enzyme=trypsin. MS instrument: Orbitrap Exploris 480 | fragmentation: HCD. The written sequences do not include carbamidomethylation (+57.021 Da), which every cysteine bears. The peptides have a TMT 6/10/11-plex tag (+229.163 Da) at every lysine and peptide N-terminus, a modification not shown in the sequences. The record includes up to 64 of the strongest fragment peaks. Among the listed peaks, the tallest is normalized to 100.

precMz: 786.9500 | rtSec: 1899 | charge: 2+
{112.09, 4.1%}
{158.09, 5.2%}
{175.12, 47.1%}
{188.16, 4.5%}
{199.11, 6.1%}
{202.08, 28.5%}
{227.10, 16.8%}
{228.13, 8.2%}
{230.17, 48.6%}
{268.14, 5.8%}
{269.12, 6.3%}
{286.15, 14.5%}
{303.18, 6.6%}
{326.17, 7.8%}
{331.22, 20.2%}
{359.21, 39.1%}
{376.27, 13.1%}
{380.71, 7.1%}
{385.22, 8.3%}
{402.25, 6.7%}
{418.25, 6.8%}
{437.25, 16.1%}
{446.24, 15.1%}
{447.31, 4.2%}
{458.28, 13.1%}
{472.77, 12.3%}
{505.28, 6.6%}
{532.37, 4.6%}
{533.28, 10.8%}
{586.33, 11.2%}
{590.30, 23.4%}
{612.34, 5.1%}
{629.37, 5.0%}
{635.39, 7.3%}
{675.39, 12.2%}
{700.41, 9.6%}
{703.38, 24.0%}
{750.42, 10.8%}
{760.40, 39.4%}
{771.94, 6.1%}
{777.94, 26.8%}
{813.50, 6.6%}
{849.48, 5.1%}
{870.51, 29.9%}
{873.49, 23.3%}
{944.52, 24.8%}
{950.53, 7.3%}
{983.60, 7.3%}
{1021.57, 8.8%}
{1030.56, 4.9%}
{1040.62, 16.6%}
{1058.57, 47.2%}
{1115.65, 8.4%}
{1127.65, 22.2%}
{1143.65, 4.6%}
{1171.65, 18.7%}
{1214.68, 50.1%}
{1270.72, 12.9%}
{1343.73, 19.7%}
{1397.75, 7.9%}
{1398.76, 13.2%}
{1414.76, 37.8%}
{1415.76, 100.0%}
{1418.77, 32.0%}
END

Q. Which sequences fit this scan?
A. ESSGIGLANIVQR (prob. 99%)

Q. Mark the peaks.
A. Imm-R-NH3 = 112.09 | y1-NH3 = 158.09 | y1 = 175.12 | NI internal = 228.13 | intact tag = 230.17 | y2-NH3 = 286.15 | y2 = 303.18 | a1 = 331.22 | b1 = 359.21 | y3-NH3 = 385.22 | y3 = 402.25 | a2 = 418.25 | b2 = 446.24 | a3 = 505.28 | b3 = 533.28 | b4 = 590.30 | y5-NH3 = 612.34 | y5 = 629.37 | a5 = 675.39 | y6 = 700.41 | b5 = 703.38 | b6 = 760.40 | parent-H2O++ = 777.94 | y7 = 813.50 | y8 = 870.51 | b7 = 873.49 | b8 = 944.52 | y9 = 983.60 | y10 = 1040.62 | b9 = 1058.57 | y11 = 1127.65 | a10 = 1143.65 | b10 = 1171.65 | y12 = 1214.68 | b11 = 1270.72

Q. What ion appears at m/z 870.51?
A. The identity of the m/z 870.51 peak is y8: the last 8 residues (GLANIVQR), charge 1+.

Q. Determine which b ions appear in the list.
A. b1, b2, b3, b4, b5, b6, b7, b8, b9, b10 and b11.